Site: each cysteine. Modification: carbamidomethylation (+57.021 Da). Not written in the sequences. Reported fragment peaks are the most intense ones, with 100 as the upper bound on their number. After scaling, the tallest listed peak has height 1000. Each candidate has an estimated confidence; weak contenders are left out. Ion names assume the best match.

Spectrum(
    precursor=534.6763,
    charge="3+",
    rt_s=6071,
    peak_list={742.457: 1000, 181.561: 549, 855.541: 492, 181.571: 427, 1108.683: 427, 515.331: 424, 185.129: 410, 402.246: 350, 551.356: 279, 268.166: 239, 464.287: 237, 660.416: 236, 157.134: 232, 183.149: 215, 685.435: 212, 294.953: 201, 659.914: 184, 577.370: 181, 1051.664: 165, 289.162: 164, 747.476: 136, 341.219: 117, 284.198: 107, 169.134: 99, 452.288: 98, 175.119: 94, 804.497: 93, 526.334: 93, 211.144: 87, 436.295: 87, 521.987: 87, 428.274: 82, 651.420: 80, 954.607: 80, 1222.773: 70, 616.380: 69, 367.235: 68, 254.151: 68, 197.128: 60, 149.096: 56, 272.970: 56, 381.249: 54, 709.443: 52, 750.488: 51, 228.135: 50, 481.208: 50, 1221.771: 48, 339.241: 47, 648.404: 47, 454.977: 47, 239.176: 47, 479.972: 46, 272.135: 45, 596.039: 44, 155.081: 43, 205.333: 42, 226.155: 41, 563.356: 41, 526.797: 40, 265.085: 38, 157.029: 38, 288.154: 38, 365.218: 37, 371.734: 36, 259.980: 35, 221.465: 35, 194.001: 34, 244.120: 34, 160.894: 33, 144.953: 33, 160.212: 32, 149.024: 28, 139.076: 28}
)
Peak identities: 175.119 is y1 +R, 289.162 is y2 +N, 402.246 is y3 +L, 515.331 is y4 +L, 685.435 is y5 +K[Acetyl], 742.457 is y6 +G, 371.734 is y6++, 855.541 is y7 +L, 428.274 is y7++, 954.607 is y8 +V, 1051.664 is y9 +P, 526.334 is y9++, 1108.683 is y10 +G, 1221.771 is y11 +L, 659.914 is y12++ +P, 709.443 is y13++ +V, 185.129 is b2 +LA, 284.198 is b3 +V, 381.249 is b4 +P, 551.356 is b6 +LG, 648.404 is b7 +P, 747.476 is b8 +V, 272.135 is y2-NH3, 157.134 is a2, 155.081 is internal-GP, 169.134 is internal-VP-CO, 183.149 is internal-PL-CO, 197.128 is internal-VP, 211.144 is internal-PL, 228.135 is internal-GK[Acetyl], 254.151 is internal-GPV, 268.166 is internal-AVP, 341.219 is internal-LGK[Acetyl], 365.218 is internal-PLGP, 367.235 is internal-VPLG, 464.287 is internal-PLGPV, 577.370 is internal-PLGPVL, 660.416 is y12++ isotope, 1222.773 is y11 isotope
Proposed peptide: LAVPLGPVLGK[Acetyl]LLNR, secure
Mods: acetylation on K11; Share of listed intensity explained: 72%; Cleavages seen: 13 of 14; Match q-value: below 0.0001; Protein match: Serine/threonine-protein kinase TOR1 (TOR1, P35169); Residues: 459-473; Organism: Saccharomyces cerevisiae; Neutral mass: 1601.007 Da; Order taken from the database: L1-A2

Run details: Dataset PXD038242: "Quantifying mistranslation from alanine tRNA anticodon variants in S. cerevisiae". Sample from Saccharomyces cerevisiae. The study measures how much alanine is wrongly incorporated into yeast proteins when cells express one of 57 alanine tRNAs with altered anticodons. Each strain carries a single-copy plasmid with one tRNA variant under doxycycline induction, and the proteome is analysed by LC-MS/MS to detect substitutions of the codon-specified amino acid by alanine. Experimental condition: material: cells; medium: medium lacking leucine and uracil. The proteins underwent trypsin digestion. Acquired on Orbitrap Eclipse with HCD.